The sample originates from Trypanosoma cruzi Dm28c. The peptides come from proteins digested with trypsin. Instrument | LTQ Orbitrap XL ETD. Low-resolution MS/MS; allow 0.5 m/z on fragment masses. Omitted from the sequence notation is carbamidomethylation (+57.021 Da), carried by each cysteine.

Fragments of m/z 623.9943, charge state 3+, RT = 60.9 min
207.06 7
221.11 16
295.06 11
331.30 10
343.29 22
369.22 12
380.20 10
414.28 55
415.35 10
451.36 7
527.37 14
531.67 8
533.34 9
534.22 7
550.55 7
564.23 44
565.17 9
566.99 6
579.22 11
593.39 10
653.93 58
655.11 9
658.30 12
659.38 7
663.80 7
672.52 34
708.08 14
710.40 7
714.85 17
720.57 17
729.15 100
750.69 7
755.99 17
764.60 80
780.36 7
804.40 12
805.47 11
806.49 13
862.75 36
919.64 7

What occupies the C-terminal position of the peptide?
K = lysine.

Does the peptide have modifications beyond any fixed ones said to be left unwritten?
None to report.

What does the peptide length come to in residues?
Length: 17 residues.

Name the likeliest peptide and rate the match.
HAGNALPFQEFMIAPVK (confident, 99%)

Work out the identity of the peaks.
{"b7++": 331.30, "y3": 343.29, "b4": 380.20, "y4": 414.28, "y4 M+1": 415.35, "b5": 451.36, "y5": 527.37, "y9++": 531.67, "b10++": 533.34, "b6": 564.23, "b6 M+1": 565.17, "y11++": 653.93, "y6": 658.30, "y6 M+1": 659.38, "b12++": 672.52, "y12++": 710.40, "b13++": 729.15, "b14++": 764.60, "y7": 805.47, "b16++": 862.75}

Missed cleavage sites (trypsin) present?
The peptide contains none.

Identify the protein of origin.
phosphopyruvate hydratase (TCDM_04067, V5BRU1), residues 156 to 172.